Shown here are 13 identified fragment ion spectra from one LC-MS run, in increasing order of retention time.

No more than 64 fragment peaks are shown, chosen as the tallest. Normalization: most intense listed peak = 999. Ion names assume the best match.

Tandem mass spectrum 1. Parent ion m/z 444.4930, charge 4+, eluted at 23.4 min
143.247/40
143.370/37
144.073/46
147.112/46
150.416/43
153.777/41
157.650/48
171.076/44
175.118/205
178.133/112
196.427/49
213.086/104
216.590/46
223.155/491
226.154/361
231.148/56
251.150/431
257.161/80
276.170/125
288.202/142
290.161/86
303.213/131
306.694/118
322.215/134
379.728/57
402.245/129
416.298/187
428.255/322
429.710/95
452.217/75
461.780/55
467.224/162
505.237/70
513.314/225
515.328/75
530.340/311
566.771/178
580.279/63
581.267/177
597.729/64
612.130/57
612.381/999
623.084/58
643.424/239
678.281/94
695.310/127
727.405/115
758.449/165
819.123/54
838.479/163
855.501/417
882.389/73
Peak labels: 223.16 a2, 251.15 b2, 855.50 y7, 226.15 int(PK), 428.26 y7^2+, 530.34 y4, 643.42 y5, 513.31 y4-NH3, 416.30 y3, 566.77 b10^2+, 581.27 b5, 758.45 y6, 838.48 y7-NH3, 467.22 b4, 322.22 y5^2+, 303.21 y2, 695.31 b6, 213.09 int(PD), 678.28 b6-NH3, 257.16 y4-NH3^2+, 452.22 b8-NH3^2+, 379.73 y6^2+, 147.11 y1
Hits: {"HITDNNPKPDLNIRK": 0.99}
Precursor mass error: -3.2 ppm
Backbone bonds with an ion: 11 of 14
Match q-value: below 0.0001

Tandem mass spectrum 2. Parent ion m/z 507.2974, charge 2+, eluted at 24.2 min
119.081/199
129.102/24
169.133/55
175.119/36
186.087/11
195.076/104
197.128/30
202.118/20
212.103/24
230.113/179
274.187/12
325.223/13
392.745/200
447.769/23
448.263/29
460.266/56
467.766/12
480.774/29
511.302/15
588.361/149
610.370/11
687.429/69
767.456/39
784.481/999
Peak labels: 784.48 y6, 392.75 y6^2+, 230.11 b2, 588.36 y4, 687.43 y5, 460.27 y3, 169.13 int(PV-CO), 767.46 y6-NH3, 175.12 y1, 197.13 int(PV), 448.26 y7-NH3^2+, 212.10 b2-H2O, 202.12 a2, 511.30 int(PVKW), 325.22 int(PVK), 274.19 y2, 610.37 int(PVKWV)
Hits: {"TQPVKWVR": 0.99}
Precursor mass error: -1.5 ppm
Backbone bonds with an ion: 6 of 7
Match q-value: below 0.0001

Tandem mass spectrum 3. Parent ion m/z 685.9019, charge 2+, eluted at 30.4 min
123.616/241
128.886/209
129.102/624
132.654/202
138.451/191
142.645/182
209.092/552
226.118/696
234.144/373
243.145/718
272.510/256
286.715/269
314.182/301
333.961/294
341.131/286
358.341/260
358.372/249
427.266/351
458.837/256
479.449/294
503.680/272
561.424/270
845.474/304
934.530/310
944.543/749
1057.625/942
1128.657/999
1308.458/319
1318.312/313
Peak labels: 1128.66 y11, 1057.63 y10, 944.54 y9, 243.15 b2, 226.12 b2-NH3, 129.10 y1-H2O, 234.14 y2, 427.27 b4, 845.47 y8, 314.18 b3
Hits: {"NKAIVEGVNLVSK": 0.90}
Precursor mass error: -2.7 ppm
Backbone bonds with an ion: 5 of 12
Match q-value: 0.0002

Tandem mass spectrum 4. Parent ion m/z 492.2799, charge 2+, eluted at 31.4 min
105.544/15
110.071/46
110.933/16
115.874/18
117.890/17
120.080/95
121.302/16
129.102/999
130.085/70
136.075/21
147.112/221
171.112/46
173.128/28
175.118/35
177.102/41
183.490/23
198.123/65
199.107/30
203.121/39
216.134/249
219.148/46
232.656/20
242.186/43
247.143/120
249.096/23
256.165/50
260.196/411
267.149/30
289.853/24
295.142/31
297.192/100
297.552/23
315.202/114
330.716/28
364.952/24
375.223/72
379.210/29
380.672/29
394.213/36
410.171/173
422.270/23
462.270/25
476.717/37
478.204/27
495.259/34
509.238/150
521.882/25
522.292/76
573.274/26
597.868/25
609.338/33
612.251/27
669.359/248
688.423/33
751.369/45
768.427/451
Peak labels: 129.10 y1-H2O, 768.43 y6, 260.20 y2, 216.13 b2, 669.36 y5, 147.11 y1, 410.17 int(FFD), 509.24 int(VFFD), 247.14 int(VF), 315.20 b3, 297.19 b3-H2O, 120.08 F immonium, 522.29 y4, 375.22 y3, 130.09 y1-NH3, 198.12 b2-H2O, 219.15 int(VF-CO), 242.19 y2-H2O, 394.21 int(VFF), 609.34 b5, 295.14 int(FF), 199.11 b2-NH3, 267.15 int(FF-CO), 462.27 b4
Hits: {"SKVFFDIK": 0.99}
Precursor mass error: -3.6 ppm
Backbone bonds with an ion: 6 of 7
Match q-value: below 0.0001

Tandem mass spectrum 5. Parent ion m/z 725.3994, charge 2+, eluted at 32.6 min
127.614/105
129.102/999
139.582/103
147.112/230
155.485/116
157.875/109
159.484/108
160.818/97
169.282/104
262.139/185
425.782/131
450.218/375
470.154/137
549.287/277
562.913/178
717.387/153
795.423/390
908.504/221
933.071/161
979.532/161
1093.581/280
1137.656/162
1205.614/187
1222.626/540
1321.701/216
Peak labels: 129.10 y1-H2O, 1222.63 y11, 795.42 y7, 450.22 y4, 1093.58 y10, 549.29 y5, 147.11 y1, 908.50 y8, 1321.70 y12, 262.14 y2
Hits: {"KVENALFVVSTDK": 0.99}
Precursor mass error: -2.2 ppm
Backbone bonds with an ion: 9 of 12
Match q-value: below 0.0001

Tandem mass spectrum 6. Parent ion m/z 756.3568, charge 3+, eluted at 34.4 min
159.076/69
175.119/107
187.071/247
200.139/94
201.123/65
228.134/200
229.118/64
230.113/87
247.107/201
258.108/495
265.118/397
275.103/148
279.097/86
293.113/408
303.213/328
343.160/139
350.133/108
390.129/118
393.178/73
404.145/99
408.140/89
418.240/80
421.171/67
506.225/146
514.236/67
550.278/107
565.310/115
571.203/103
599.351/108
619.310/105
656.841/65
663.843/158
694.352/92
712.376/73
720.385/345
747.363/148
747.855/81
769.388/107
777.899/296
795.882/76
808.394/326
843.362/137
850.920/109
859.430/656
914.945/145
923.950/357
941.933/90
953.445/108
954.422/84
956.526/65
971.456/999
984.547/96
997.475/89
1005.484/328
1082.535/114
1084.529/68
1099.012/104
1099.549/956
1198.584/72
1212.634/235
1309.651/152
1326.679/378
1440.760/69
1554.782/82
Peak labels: 971.46 y7, 1099.55 y8, 859.43 y13^2+, 258.11 b3, 293.11 int(EY), 265.12 int(EY-CO), 1326.68 y10, 923.95 y14^2+, 720.39 y11^2+, 1005.48 y15^2+, 303.21 y2, 808.39 y6, 777.90 y12^2+, 187.07 int(GE), 1212.63 y9, 228.13 int(IN), 663.84 y10^2+, 1309.65 y10-NH3, 275.10 int(EY-H2O), 506.23 int(YDIN), 914.95 y14-H2O^2+, 343.16 int(DIN), 843.36 b14-NH3^2+, 390.13 int(EYD-H2O), 565.31 y4, 850.92 y13-NH3^2+, 953.45 y7-H2O, 350.13 int(GEY), 769.39 y12-NH3^2+, 550.28 y8^2+, 571.20 int(YEYD), 200.14 int(IN-CO), 694.35 y5, 408.14 int(EYD), 230.11 a3, 279.10 int(YD), 954.42 y7-NH3, 1554.78 y12, 418.24 y3, 393.18 a4, 159.08 int(GE-CO), 421.17 b4, 201.12 int(DI-CO), 229.12 int(DI)
Hits: {"AGEYEYDINIKYNEFDRK": 0.99}
Precursor mass error: -2.5 ppm
Backbone bonds with an ion: 14 of 17
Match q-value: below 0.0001

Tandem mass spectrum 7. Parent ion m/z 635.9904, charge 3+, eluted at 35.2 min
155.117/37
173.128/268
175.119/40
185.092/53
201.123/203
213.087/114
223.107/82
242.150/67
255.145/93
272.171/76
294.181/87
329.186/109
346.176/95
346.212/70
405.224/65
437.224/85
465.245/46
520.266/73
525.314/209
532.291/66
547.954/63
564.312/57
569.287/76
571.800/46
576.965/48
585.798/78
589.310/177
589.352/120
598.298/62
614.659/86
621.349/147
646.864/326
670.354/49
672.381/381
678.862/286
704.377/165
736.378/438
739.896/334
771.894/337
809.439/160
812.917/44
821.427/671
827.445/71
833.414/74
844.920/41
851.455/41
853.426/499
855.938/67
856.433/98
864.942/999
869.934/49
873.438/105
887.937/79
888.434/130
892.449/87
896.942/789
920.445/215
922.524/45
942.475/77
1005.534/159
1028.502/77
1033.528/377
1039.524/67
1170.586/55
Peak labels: 864.94 y15-CH4SO^2+, 896.94 y15^2+, 821.43 y14-CH4SO^2+, 853.43 y14^2+, 736.38 y6, 672.38 y6-CH4SO, 1033.53 b9, 771.89 y13^2+, 739.90 y13-CH4SO^2+, 646.86 y11-CH4SO^2+, 678.86 y11^2+, 173.13 a2, 920.45 b8, 525.31 y5-CH4SO, 201.12 b2, 589.31 y5, 809.44 y7-CH4SO, 1005.53 a9, 621.35 y10^2+, 888.43 y15-NH3^2+, 589.35 y10-CH4SO^2+, 873.44 y7, 346.18 b3-H2O, 255.15 y2-NH3, 892.45 a8, 614.66 p-CH4SO^3+, 437.22 y7^2+, 887.94 y15-H2O^2+, 585.80 b10^2+, 272.17 y2, 569.29 y14^3+, 532.29 y4, 405.22 y7-CH4SO^2+, 598.30 y15^3+, 1170.59 b10, 670.35 y11-NH3^2+, 922.52 y8-CH4SO, 844.92 y14-NH3^2+, 175.12 y1
Hits: {"LSYADDRVIHFGM[+15.9949]IPR": 0.99}
Precursor mass error: -3.8 ppm
Backbone bonds with an ion: 12 of 15
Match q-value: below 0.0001

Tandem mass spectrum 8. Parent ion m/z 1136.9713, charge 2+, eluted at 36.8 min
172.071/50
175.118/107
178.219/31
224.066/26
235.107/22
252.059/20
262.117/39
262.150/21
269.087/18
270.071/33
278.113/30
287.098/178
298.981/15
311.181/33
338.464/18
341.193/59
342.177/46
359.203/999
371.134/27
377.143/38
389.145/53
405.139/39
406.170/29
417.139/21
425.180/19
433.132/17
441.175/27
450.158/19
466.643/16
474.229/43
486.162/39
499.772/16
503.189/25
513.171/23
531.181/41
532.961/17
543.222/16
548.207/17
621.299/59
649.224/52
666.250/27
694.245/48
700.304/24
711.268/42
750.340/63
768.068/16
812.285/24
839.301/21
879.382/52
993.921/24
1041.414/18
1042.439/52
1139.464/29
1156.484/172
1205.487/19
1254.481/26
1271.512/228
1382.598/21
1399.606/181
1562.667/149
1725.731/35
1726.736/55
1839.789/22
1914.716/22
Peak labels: 359.20 y3, 1271.51 y10, 1399.61 y11, 287.10 b3, 1156.48 y9, 1562.67 y12, 175.12 y1, 750.34 y6, 621.30 y5, 341.19 y3-H2O, 1726.74 y13 13C, 1042.44 y8, 879.38 y7, 172.07 b2, 694.25 b6-NH3, 342.18 y3-NH3, 474.23 y4, 711.27 b6, 531.18 b5-NH3, 262.12 int(FN), 377.14 int(NDF), 1725.73 y13, 270.07 b3-NH3, 278.11 int(NY), 1139.46 y9-NH3, 441.18 int(NYY), 1254.48 y10-NH3, 700.30 y11^2+, 993.92 y15^2+, 1914.72 b15, 1839.79 y14, 417.14 b4-NH3, 262.15 y2, 425.18 int(FNY), 269.09 b3-H2O, 548.21 b5
Hits: {"GNDFNYYKDNYEEFDPSR": 0.99}
Precursor mass error: -2.8 ppm
Backbone bonds with an ion: 16 of 17
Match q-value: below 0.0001

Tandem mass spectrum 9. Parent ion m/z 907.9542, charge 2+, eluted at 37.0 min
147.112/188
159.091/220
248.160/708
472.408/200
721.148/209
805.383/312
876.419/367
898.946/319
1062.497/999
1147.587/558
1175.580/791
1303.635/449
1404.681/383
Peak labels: 1062.50 b8, 1175.58 b9, 248.16 y2, 1147.59 a9, 1303.64 b10, 1404.68 b11, 876.42 b7, 898.95 p-H2O^2+, 805.38 b6, 159.09 W immonium, 147.11 y1
Hits: {"LNERYEAWIQTYTK": 0.99}
Precursor mass error: -3.3 ppm
Backbone bonds with an ion: 8 of 13
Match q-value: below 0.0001

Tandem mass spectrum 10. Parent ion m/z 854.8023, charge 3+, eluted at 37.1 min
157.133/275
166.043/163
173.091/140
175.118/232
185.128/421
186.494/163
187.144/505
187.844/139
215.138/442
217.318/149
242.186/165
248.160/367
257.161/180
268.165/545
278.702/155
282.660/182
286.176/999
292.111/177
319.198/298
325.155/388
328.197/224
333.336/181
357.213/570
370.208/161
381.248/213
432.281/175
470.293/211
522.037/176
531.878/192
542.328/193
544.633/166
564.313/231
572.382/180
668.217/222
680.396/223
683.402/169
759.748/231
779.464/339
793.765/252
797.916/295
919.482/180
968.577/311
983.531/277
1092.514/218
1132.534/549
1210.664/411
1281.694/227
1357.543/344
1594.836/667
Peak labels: 286.18 b3, 1594.84 y15, 357.21 int(ATIA), 268.17 b3-H2O, 187.14 int(TI-CO), 215.14 int(TI), 185.13 b2, 1210.66 y11, 248.16 y2, 779.46 y7, 968.58 b9, 319.20 y3, 797.92 y15^2+, 157.13 a2, 759.75 y21^3+, 1281.69 b12, 328.20 int(AQK), 680.40 y6, 381.25 b4-H2O, 470.29 b5, 257.16 int(QK), 432.28 y4, 242.19 int(KI), 173.09 int(AT)
Hits: {"LATIAQKIEPSEATSDKVFTLATK": 0.90}
Precursor mass error: -4.0 ppm
Backbone bonds with an ion: 11 of 23
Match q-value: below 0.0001

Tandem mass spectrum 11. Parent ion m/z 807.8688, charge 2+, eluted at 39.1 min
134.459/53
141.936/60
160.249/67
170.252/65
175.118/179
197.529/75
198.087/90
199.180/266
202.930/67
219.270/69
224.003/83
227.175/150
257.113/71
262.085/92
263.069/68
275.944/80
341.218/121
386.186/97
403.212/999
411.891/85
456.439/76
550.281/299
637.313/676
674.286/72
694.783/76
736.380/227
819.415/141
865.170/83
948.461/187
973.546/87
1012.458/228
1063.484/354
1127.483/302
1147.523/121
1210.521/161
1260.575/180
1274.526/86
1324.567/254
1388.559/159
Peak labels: 403.21 y3, 637.31 y5, 1063.48 y9-CH4SO, 1127.48 y9, 550.28 y4, 199.18 a2, 1324.57 y11-CH4SO, 1012.46 y8, 736.38 y6, 948.46 y8-CH4SO, 175.12 y1, 1210.52 y10-CH4SO, 1388.56 y11, 227.18 b2, 819.42 y7-CH4SO, 341.22 b3, 386.19 y3-NH3, 262.09 int(NM[+15.9949]), 1274.53 y10, 694.78 y11^2+, 263.07 int(M[+15.9949]D)
Hits: {"ILNM[+15.9949]DEM[+15.9949]VSFPMR": 0.99}
Precursor mass error: -1.3 ppm
Backbone bonds with an ion: 9 of 12
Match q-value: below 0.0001

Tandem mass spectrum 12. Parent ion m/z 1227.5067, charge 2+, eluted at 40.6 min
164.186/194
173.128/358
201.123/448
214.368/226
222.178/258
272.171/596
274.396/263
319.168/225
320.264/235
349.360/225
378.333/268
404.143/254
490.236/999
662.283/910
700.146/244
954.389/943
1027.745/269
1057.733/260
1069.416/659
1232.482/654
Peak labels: 490.24 y5, 954.39 y9, 662.28 y7, 1069.42 y10, 1232.48 y11, 201.12 b2, 173.13 a2, 319.17 y3
Hits: {"TVEEYVNNSWYDYEGDGNSGR": 0.90}
Precursor mass error: -2.3 ppm
Backbone bonds with an ion: 7 of 20
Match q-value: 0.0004

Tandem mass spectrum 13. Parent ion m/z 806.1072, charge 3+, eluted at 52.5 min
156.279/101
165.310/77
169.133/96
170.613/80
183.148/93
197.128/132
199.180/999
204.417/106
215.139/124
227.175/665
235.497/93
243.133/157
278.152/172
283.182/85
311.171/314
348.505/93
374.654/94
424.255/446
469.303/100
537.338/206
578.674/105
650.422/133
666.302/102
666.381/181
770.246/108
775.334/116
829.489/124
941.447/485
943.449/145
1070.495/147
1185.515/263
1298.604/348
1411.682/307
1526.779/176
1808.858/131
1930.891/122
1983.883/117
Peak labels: 199.18 a2, 227.18 b2, 941.45 y8, 424.26 int(PVNL), 1298.60 y11, 311.17 int(PVN), 1411.68 y12, 1185.52 y10, 537.34 int(PVNLL), 278.15 y2, 243.13 int(LE), 1070.50 y9, 650.42 int(PVNLLI), 197.13 int(PV), 215.14 int(LE-CO), 469.30 b4, 169.13 int(PV-CO)
Hits: {"LLLEPVNLLILDEPSNHLDMK": 0.90}
Precursor mass error: -3.5 ppm
Backbone bonds with an ion: 8 of 20
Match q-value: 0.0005

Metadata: Sampled organism(s): Flavobacterium johnsoniae UW101. Experimental condition: strain: UW101; extract: SDS-PAGE gel bands, trypsin digest. The proteins were cleaved with trypsin. Tandem mass spectra were obtained on Orbitrap Fusion Lumos.